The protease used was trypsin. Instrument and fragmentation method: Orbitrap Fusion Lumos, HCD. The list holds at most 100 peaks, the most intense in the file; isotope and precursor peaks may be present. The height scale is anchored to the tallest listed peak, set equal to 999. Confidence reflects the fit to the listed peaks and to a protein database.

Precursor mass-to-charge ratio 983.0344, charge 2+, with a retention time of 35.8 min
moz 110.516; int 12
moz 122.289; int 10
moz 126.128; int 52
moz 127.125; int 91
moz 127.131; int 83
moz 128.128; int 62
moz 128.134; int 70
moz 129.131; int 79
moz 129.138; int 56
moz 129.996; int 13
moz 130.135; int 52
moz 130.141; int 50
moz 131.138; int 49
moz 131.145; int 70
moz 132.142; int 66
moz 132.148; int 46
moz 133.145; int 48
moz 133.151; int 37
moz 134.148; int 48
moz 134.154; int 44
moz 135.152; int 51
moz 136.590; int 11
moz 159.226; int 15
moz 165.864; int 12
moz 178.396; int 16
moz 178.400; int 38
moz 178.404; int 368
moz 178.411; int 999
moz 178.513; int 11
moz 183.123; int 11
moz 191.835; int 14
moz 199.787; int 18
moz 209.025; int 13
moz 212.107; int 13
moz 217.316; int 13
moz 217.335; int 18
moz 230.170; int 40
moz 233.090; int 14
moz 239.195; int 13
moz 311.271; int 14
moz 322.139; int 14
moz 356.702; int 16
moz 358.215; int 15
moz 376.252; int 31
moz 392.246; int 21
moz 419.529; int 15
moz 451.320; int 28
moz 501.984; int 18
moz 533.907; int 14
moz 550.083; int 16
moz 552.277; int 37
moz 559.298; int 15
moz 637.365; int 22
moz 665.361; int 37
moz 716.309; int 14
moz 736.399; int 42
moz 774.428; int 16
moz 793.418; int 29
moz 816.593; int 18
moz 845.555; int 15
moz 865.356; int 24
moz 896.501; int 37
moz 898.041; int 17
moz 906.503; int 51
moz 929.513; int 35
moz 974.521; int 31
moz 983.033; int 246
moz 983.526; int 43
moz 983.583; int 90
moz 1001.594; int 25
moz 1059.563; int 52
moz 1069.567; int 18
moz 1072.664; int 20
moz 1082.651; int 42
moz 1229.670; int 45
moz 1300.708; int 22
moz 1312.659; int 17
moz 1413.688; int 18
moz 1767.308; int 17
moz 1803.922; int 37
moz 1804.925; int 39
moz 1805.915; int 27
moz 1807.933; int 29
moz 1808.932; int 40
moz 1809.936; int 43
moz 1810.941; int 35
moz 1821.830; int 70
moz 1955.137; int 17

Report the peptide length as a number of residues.
Its length is 12 residues.

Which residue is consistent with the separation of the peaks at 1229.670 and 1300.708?
The match is alanine (A): gap 71.038, residue mass 71.037.

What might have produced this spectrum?
1. (+304.21)-SC(+57.02)IAGIYNETTK(+304.21) - 0.99

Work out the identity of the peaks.
451.320 y1, 896.501 y5, 1059.563 y6, 1229.670 y8, 1300.708 y9, 392.246 b1, 552.277 b2, 665.361 b3, 736.399 b4, 793.418 b5, 906.503 b6, 1069.567 b7, 1312.659 b9, 1413.688 b10, 637.365 a3, 974.521 precursor-NH3++, 983.033 precursor++, 126.128 reporter, 127.125 reporter, 127.131 reporter, 128.128 reporter, 128.134 reporter, 129.131 reporter, 129.138 reporter, 130.135 reporter, 130.141 reporter, 131.138 reporter, 131.145 reporter, 132.142 reporter, 132.148 reporter, 133.145 reporter, 133.151 reporter, 134.148 reporter, 134.154 reporter, 135.152 reporter, 983.526 precursor++ 13C

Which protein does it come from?
Desmoplakin (DSP, P15924), residues 2258 to 2269.